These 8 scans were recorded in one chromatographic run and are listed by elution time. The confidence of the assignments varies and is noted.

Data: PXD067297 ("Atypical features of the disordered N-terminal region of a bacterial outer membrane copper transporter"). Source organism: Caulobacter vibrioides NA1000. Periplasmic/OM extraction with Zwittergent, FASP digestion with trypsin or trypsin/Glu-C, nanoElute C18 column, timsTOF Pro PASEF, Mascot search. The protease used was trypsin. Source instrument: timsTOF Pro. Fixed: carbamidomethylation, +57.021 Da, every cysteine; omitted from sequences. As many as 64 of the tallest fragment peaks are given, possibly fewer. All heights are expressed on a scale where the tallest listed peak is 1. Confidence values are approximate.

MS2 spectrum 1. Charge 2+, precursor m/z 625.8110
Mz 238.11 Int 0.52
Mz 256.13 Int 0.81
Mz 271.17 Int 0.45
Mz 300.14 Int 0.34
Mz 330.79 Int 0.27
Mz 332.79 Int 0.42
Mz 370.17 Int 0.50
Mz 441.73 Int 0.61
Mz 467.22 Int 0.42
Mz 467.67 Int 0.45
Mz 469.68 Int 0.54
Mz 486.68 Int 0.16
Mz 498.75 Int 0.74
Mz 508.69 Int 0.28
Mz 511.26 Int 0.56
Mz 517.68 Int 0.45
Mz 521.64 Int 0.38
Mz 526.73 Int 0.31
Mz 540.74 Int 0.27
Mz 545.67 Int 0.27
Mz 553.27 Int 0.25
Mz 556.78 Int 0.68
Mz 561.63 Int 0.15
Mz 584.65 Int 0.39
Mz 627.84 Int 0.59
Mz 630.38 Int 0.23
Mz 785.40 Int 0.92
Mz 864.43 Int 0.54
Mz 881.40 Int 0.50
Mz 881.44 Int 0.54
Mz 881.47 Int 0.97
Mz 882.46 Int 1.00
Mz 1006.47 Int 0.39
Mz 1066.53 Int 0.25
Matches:
  SPANPSSVHAAGR (55%)
Peak assignments: 511.26 is y5, 881.47 is y9, 1066.53 is y11, 256.13 is b3, 370.17 is b4, 467.22 is b5, 864.43 is y9-NH3, 238.11 is b3-H2O

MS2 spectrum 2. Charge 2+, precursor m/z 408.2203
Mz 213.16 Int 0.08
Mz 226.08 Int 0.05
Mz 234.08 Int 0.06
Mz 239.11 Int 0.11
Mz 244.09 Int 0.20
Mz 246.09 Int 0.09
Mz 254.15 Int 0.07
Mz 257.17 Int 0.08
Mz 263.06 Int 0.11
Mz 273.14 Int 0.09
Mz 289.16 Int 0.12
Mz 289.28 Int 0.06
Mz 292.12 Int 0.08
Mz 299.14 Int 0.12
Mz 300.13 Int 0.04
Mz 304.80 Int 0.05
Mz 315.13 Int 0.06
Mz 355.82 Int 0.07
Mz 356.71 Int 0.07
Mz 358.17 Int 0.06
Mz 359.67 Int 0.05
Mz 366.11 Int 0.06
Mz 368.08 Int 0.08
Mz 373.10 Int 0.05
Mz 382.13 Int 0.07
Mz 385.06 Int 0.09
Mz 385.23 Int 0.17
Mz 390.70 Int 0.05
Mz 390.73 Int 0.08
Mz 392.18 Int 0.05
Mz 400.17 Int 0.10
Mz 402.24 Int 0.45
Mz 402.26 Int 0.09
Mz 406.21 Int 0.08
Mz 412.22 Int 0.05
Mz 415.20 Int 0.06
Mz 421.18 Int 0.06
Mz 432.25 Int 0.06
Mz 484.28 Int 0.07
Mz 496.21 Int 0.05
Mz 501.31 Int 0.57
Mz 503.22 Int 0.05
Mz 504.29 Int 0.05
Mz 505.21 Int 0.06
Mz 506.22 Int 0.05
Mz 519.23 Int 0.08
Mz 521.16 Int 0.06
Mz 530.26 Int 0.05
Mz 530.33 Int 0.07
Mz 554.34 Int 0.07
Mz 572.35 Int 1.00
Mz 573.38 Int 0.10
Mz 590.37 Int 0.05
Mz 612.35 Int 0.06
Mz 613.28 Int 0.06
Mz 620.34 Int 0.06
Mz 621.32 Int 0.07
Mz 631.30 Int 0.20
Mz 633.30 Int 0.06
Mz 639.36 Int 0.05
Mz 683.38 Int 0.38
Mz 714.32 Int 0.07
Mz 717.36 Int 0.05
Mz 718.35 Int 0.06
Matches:
  DQAVINR (85%)
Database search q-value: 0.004
Order not fixed by the main ion series: D1-Q2, N6-R7
Peak assignments: 289.16 is y2, 402.24 is y3, 501.31 is y4, 572.35 is y5, 244.09 is b2, 315.13 is b3, 385.23 is y3-NH3, 484.28 is y4-NH3, 683.38 is y6-NH3, 226.08 is b2-H2O

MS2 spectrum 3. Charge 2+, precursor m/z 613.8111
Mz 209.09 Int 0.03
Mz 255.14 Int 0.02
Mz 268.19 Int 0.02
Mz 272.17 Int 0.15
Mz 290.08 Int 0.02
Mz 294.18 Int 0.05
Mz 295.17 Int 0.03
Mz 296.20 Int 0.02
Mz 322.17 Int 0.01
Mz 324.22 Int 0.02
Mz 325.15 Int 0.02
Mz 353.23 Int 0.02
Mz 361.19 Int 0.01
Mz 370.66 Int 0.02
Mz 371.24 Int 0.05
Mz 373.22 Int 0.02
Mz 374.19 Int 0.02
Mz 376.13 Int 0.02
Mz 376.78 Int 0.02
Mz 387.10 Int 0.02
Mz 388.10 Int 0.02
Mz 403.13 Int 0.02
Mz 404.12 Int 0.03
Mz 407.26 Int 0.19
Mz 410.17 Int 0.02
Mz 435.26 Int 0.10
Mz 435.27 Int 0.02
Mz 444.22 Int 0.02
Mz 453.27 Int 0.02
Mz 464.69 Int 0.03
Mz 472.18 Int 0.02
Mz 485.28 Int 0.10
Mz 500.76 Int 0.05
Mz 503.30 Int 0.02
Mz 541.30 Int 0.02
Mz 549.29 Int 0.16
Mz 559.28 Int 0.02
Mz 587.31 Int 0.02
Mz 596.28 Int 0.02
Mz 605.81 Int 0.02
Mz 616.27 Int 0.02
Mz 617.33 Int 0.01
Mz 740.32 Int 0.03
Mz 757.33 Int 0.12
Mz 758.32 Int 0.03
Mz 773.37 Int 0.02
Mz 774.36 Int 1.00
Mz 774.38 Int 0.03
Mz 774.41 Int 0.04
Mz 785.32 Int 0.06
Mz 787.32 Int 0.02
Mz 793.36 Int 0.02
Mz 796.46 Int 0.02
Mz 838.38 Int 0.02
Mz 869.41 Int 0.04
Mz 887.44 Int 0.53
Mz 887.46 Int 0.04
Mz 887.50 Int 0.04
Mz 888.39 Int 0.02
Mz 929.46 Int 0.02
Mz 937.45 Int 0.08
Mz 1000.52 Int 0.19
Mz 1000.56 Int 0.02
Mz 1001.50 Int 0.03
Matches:
  EPIICQ[Deamidated]NVPR (95%)
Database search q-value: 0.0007
Order not fixed by the main ion series: C5-Q6, P9-R10
Peak assignments: 272.17 is y2, 371.24 is y3, 485.28 is y4, 774.36 is y6, 887.44 is y7, 444.22 is y7^2, 1000.52 is y8, 500.76 is y8^2, 549.29 is y9^2, 453.27 is b4, 255.14 is y2-NH3, 353.23 is y3-H2O, 757.33 is y6-NH3, 209.09 is b2-H2O, 322.17 is b3-H2O, 435.26 is b4-H2O, 838.38 is b7-H2O, 937.45 is b8-H2O, 404.12 is CQ[Deamidated]N internal

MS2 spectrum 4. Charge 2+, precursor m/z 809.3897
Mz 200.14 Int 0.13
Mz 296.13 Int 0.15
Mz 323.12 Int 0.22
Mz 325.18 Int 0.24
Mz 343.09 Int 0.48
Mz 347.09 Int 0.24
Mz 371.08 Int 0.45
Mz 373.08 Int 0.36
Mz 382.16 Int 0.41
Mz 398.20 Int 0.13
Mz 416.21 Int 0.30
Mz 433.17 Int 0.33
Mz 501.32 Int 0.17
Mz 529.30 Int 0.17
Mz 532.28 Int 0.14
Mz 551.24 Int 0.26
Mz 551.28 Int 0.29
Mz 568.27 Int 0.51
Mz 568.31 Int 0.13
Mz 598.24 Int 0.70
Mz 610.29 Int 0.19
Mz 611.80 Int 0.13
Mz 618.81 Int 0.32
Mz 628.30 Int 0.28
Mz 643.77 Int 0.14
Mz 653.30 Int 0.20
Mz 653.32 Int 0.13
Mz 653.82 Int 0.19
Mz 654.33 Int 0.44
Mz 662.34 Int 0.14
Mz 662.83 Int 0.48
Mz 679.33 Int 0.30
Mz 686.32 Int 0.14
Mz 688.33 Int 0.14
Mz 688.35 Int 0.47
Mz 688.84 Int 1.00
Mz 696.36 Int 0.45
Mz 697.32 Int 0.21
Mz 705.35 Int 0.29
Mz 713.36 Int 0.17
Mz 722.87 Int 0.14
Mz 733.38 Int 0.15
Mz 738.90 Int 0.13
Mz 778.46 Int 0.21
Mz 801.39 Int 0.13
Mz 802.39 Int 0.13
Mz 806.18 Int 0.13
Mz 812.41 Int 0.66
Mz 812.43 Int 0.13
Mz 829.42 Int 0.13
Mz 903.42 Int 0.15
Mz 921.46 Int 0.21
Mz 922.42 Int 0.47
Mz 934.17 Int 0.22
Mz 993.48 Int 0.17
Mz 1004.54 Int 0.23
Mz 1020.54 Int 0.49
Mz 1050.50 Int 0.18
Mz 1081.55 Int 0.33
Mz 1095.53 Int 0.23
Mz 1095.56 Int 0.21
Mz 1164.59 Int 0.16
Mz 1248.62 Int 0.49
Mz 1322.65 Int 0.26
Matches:
  AGNPDLKPQVTDSFE (99%)
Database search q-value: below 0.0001
Order not fixed by the main ion series: A1-N3, P4-L6, P8-Q9, T11-D12, F14-E15
Peak assignments: 382.16 is y3, 598.24 is y5, 697.32 is y6, 922.42 is y8, 1050.50 is y9, 688.35 is y12^2, 568.27 is b6, 696.36 is b7, 921.46 is b9, 1020.54 is b10, 618.81 is b12^2, 662.34 is b13^2, 551.24 is b6-NH3, 679.33 is b7-NH3, 610.29 is b12-NH3^2, 653.32 is b13-H2O^2, 653.82 is b13-NH3^2, 325.18 is PQV internal

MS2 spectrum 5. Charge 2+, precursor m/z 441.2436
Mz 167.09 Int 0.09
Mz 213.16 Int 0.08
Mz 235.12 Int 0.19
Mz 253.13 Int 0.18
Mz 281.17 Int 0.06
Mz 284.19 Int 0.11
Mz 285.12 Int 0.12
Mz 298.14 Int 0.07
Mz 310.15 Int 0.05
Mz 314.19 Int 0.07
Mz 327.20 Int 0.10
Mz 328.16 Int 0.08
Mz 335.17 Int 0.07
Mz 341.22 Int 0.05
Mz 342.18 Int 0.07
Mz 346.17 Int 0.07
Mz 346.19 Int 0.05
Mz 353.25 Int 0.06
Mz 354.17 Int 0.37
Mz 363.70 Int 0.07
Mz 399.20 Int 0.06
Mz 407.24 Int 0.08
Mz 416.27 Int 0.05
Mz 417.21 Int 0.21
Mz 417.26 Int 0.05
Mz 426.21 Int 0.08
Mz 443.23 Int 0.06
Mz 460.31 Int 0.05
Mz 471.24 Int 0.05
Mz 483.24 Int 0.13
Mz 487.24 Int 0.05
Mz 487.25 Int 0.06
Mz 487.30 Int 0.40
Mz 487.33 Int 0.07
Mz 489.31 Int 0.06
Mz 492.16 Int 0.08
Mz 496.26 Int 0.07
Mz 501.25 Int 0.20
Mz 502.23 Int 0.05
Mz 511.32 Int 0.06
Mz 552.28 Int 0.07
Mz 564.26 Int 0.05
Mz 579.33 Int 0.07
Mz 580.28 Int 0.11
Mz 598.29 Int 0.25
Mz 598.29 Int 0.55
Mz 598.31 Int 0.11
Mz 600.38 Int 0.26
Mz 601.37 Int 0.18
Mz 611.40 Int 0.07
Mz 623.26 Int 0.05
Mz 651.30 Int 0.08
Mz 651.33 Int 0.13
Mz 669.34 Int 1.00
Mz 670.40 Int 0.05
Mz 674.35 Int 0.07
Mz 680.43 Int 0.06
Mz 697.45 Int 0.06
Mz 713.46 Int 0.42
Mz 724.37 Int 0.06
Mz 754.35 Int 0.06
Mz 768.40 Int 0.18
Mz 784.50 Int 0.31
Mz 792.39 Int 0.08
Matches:
  LVAPFTPH (99%)
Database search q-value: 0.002
Order not fixed by the main ion series: P7-H8
Peak assignments: 253.13 is y2, 354.17 is y3, 501.25 is y4, 598.29 is y5, 669.34 is y6, 335.17 is y6^2, 768.40 is y7, 213.16 is b2, 284.19 is b3, 235.12 is y2-H2O, 483.24 is y4-H2O, 580.28 is y5-H2O, 651.33 is y6-H2O, 328.16 is PFT-H2O internal, 346.17 is PFT internal, 417.21 is APFT internal, 443.23 is PFTP internal

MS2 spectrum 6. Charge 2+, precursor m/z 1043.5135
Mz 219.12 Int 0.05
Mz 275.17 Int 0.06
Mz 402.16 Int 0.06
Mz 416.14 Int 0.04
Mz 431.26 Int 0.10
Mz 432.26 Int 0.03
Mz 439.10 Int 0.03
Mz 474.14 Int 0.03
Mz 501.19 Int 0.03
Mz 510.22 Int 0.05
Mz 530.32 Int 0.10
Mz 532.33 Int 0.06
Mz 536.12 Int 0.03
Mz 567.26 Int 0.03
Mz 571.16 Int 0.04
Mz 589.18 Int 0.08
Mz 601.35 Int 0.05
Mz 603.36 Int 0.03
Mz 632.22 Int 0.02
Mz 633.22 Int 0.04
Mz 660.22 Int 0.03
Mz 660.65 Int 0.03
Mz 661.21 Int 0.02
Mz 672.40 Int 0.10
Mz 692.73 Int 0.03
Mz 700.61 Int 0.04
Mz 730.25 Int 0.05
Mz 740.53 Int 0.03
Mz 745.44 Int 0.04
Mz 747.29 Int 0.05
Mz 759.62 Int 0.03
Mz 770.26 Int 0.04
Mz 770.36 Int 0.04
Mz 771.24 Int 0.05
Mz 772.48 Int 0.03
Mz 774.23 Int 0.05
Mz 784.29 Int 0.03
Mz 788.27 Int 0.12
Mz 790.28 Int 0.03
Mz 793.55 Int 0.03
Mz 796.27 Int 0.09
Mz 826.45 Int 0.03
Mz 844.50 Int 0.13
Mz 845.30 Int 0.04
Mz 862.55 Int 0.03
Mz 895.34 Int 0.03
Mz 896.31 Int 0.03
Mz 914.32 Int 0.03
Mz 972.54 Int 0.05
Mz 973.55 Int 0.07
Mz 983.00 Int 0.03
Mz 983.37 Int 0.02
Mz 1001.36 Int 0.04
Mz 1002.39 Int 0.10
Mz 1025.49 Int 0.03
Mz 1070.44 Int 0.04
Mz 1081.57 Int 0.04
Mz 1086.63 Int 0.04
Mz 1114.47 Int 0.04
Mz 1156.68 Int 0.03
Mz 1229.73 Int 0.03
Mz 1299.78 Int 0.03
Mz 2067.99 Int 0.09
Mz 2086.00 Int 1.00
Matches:
  Q[Deamidated]DNDDAQAAALQTAAAVGVQK (75%)
  QDN[Deamidated]DDAQAAALQTAAAVGVQK (10%)
Peak assignments, assuming the first: 275.17 is y2, 431.26 is y4, 530.32 is y5, 601.35 is y6, 672.40 is y7, 844.50 is y9, 972.54 is y10, 1156.68 is y12, 474.14 is b4, 589.18 is b5, 660.22 is b6, 788.27 is b7, 1001.36 is b10, 1114.47 is b11, 571.16 is b5-H2O, 770.26 is b7-H2O, 771.24 is b7-NH3, 983.37 is b10-H2O, 632.22 is a6, 2086.00 is p, 416.14 is NDDA internal

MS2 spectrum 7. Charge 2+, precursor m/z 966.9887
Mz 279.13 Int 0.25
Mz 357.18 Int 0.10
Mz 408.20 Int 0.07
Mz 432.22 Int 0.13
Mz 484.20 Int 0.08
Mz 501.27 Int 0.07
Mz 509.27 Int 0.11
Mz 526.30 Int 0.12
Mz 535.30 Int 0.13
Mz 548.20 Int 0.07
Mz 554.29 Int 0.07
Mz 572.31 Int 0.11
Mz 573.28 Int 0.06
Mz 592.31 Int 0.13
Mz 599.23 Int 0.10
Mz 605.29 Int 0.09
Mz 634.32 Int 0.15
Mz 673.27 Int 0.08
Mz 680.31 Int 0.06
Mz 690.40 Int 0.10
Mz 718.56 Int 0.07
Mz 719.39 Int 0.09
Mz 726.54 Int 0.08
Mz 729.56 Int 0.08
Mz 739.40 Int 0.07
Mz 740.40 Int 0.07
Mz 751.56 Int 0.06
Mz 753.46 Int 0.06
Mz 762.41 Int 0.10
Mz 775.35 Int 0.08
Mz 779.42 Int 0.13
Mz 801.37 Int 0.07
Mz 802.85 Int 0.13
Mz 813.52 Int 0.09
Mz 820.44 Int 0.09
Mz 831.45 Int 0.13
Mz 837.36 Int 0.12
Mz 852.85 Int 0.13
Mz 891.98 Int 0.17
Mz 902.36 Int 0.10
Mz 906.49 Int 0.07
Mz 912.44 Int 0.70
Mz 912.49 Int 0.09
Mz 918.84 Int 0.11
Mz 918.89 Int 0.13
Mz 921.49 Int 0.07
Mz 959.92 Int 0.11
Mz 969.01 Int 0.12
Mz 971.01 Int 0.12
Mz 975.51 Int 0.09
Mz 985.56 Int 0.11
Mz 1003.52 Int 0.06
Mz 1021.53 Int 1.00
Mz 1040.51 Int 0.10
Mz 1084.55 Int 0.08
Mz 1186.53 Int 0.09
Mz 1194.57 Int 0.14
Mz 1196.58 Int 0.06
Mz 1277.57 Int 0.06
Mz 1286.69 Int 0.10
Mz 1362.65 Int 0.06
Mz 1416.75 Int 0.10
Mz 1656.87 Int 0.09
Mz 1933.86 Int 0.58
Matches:
  TTTPVAPAPGQPPPDNLPY (80%)
Peak assignments: 279.13 is y2, 912.44 is y8, 1040.51 is y9, 1194.57 is y11, 1362.65 is y13, 739.40 is b8, 1021.53 is b11, 1003.52 is b11-H2O, 634.32 is PPPDNL internal

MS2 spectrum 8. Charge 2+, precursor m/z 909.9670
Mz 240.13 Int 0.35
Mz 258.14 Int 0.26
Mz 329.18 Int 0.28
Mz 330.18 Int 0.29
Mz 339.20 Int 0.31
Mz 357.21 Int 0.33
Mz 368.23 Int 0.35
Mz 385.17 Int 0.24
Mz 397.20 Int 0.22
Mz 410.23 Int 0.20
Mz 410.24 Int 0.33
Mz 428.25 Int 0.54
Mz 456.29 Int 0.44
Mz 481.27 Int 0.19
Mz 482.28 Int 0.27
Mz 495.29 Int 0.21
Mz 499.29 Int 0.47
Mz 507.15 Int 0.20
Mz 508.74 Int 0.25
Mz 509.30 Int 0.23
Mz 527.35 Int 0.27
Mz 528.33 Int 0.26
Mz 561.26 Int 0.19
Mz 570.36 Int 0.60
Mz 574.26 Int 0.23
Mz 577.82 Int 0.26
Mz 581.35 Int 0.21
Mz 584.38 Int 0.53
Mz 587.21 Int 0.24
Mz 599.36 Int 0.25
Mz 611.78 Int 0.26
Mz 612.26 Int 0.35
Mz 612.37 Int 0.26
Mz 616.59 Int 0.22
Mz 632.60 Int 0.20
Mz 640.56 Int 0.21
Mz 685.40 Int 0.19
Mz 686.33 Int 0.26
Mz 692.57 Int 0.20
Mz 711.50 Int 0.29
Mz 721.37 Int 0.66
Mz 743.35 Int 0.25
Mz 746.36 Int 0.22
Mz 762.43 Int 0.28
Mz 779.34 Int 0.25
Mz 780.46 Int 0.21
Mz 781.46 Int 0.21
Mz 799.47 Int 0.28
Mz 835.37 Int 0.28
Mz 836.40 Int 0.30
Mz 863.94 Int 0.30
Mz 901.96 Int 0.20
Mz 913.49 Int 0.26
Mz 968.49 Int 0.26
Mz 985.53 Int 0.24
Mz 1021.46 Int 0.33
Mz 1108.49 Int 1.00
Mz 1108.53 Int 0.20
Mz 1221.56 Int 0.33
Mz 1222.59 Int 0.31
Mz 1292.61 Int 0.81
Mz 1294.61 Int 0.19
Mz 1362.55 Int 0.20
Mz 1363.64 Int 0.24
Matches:
  VSAVVAALSDADPNYAQK (90%)
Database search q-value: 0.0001
Order not fixed by the main ion series: V1-A3, A11-K18
Peak assignments: 1021.46 is y9, 1108.49 is y10, 1221.56 is y11, 1292.61 is y12, 1363.64 is y13, 258.14 is b3, 357.21 is b4, 456.29 is b5, 913.49 is b10, 329.18 is y3-NH3, 240.13 is b3-H2O, 339.20 is b4-H2O, 509.30 is b6-H2O, 780.46 is b9-H2O, 574.26 is PNYAQ internal